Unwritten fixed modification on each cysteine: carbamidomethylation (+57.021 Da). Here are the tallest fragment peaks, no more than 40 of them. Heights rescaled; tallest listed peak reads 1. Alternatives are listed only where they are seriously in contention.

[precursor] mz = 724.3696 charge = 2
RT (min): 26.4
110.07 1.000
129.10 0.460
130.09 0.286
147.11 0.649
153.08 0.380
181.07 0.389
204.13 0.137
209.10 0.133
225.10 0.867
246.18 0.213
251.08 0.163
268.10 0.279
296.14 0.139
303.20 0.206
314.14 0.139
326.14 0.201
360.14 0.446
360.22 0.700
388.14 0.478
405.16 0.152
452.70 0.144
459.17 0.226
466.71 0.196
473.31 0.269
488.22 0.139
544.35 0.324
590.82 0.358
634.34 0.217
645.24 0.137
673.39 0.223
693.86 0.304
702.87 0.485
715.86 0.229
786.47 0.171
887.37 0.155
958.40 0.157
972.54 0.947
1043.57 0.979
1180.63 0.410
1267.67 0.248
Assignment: (carb)-HSHAGELEALGGVK (prob. 0.99)
Mods: carbamylation on the N-terminus
Molecular formula: C61H98N20O21
Theoretical neutral mass: 1446.7215 Da
Explained intensity: 77%
Protein match: Band 3 anion transport protein (SLC4A1, P02730)
Location: 161-174
Organism: Homo sapiens
Neutral mass: 1446.725 Da
Order not fixed by the main ion series: G5-E6
Assignments:
110.07 1.000 (imm H)
129.10 0.460 (y1-H2O)
130.09 0.286 (y1-NH3)
147.11 0.649 (y1)
153.08 0.380 (a1)
181.07 0.389 (b1)
204.13 0.137 (n/a)
209.10 0.133 (internal-HA)
225.10 0.867 (internal-SH)
246.18 0.213 (y2)
251.08 0.163 (n/a)
268.10 0.279 (b2)
296.14 0.139 (internal-SHA)
303.20 0.206 (y3)
314.14 0.139 (n/a)
326.14 0.201 (n/a)
360.14 0.446 (n/a)
360.22 0.700 (y4)
388.14 0.478 (n/a)
405.16 0.152 (b3)
452.70 0.144 (b8^2)
459.17 0.226 (n/a)
466.71 0.196 (n/a)
473.31 0.269 (y5)
488.22 0.139 (b9^2)
544.35 0.324 (y6)
590.82 0.358 (y12^2)
634.34 0.217 (y13^2)
645.24 0.137 (n/a)
673.39 0.223 (y7)
693.86 0.304 (n/a)
702.87 0.485 (n/a)
715.86 0.229 (parent-NH3^2)
786.47 0.171 (y8)
887.37 0.155 (n/a)
958.40 0.157 (n/a)
972.54 0.947 (y10)
1043.57 0.979 (y11)
1180.63 0.410 (y12)
1267.67 0.248 (y13)

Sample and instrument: The sample originates from Homo sapiens. Recorded for this sample: clinical group: histologically normal; time: adult; material: lung; extract: basic reversed-phase peptide fractionation; method: basic reversed-phase fractionation, LTQ Orbitrap Velos; fraction: 16. The protease here was trypsin. Method used for fragmentation: HCD.